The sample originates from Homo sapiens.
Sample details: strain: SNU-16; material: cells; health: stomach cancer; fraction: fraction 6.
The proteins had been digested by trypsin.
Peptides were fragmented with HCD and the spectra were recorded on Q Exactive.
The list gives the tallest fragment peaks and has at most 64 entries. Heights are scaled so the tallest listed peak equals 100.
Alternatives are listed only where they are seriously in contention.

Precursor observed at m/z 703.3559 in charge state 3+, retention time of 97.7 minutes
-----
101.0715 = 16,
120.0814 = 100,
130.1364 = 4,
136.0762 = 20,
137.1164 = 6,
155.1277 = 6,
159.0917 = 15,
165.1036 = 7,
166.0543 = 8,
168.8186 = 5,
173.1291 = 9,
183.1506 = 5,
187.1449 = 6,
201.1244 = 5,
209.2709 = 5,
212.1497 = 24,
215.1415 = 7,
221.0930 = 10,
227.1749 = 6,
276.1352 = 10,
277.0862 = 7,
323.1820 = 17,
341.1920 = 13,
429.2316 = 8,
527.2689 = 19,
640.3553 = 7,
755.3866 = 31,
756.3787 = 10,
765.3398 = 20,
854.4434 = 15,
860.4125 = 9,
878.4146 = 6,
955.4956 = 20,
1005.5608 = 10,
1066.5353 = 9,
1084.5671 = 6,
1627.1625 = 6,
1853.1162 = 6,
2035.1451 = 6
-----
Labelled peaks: 120.08: immonium F, 755.39: y6, 212.15: y2, 136.08: immonium Y, 955.50: y8, 765.34: b7, 527.27: y4, 323.18: y3-H2O, 101.07: immonium Q, 854.44: y7, 159.09: immonium W, 341.19: y3, 276.14: int(FQ), 221.09: b2, 860.41: b8-H2O, 173.13: int(TV-CO), 1066.54: y9-NH3, 429.23: int(TVDL), 640.36: y5, 137.12: y1-H2O, 155.13: y1, 878.41: b8, 201.12: int(TV)
Interpretation: YGINTTDIFQTVDLWEGK[Label:13C(6)15N(2)]
Conf.: high, 99%
PTMs: a heavy SILAC label on K18
Theoretical neutral mass: 2107.0353 Da
Precursor mass error: +5.0 ppm
Source protein: Transgelin-2 (TAGLN2, P37802)
Species: Homo sapiens
Measured neutral mass: 2107.046 Da
Order not fixed by the main ion series: Y1-G2, I3-D7, F9-Q10